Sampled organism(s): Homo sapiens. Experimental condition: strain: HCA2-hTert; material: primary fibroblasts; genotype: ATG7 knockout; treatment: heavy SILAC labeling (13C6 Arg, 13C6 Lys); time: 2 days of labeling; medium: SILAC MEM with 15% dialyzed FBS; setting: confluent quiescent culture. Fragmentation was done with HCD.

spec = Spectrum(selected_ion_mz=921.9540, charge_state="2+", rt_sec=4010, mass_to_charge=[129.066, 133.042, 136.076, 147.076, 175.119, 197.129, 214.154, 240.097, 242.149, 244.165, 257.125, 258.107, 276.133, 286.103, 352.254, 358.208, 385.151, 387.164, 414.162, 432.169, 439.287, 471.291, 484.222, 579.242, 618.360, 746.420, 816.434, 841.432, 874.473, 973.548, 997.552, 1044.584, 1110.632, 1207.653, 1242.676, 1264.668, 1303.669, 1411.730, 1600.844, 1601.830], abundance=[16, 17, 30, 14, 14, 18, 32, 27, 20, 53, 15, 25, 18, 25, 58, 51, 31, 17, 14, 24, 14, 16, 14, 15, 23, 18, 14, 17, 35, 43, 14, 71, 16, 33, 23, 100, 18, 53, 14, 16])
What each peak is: 136.076 Imm-Y, 147.076 a2, 240.097 internal-EQ-H2O, 244.165 y2, 257.125 internal-QQ, 258.107 internal-EQ, 276.133 internal-QF, 286.103 b3-H2O, 358.208 y3, 414.162 b4-H2O, 432.169 b4, 471.291 y4, 579.242 b5, 618.360 y5, 746.420 y6, 874.473 y7, 973.548 y8, 1044.584 y9, 1207.653 y10, 1264.668 y11, 1411.730 y12
Leading candidate: SSEQFGYAVQQFINPK
Estimated probability: 0.99
Molecular formula: C84H123N21O26
Calculated mass: 1841.8948 Da
Matched intensity: 65%
Bond coverage: 11 of 15
Protein: Integrin alpha-2 (ITGA2, P17301)
Position in protein: 44-59
Taxon: Homo sapiens
Stretches of unproven order: S1-Q4, P15-K16